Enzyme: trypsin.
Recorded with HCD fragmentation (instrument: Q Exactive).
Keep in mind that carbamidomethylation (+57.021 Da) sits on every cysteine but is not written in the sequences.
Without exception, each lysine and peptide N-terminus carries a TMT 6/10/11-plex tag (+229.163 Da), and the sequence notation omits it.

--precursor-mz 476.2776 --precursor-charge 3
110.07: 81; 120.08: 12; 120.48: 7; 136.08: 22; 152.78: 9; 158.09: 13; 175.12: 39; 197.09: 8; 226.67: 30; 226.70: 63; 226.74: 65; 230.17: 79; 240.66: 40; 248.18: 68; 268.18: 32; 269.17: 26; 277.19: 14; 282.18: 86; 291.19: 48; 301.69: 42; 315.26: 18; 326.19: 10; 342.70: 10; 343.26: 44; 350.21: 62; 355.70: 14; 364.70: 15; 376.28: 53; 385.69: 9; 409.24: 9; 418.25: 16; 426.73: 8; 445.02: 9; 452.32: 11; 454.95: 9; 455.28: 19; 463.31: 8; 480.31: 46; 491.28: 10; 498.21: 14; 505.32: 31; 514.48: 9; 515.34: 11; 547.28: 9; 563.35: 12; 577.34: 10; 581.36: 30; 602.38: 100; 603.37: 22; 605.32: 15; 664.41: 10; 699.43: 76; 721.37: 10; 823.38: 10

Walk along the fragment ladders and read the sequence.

The neutral mass of the precursor (m/z 476.2776, 3+) is 1425.811 Da.

y series, read from the C-terminus, beginning at water plus a proton (19.018):
y1 376.28: +357.26 = K(+229.16)
y2 505.32: +129.04 = E
y3 602.38: +97.06 = P
y4 699.43: +97.05 = P
Difference between MH+ and the last y ion: 727.39 = a gap (residues unknown)

Series: b; read from: N-terminus; start: a proton (1.007):
b1 343.26: +342.25 = L/I with the terminal +229.16
b2 480.31: +137.05 = H
b3 581.36: +101.05 = T

From b 581.36, y 699.43 and the neutral mass: 147.04 = M(+15.99)

The matched sequence, IHTM[Oxidation]PPEK, has a theoretical mass of 1425.806 Da. These steps cannot tell L from I.

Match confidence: fairly confident, 90%
Fragment annotation:
110.07: imm(H)
230.17: intact tag
240.66: b2^2
282.18: b3-H2O^2
291.19: b3^2
301.69: y3^2
315.26: a1
343.26: b1
350.21: y4^2
355.70: b4-H2O^2
364.70: b4^2
376.28: y1
452.32: a2
454.95: prec-CH4SO^3
480.31: b2
505.32: y2
563.35: b3-H2O
581.36: b3
602.38: y3
603.37: y3 M+1
664.41: b4-CH4SO
699.43: y4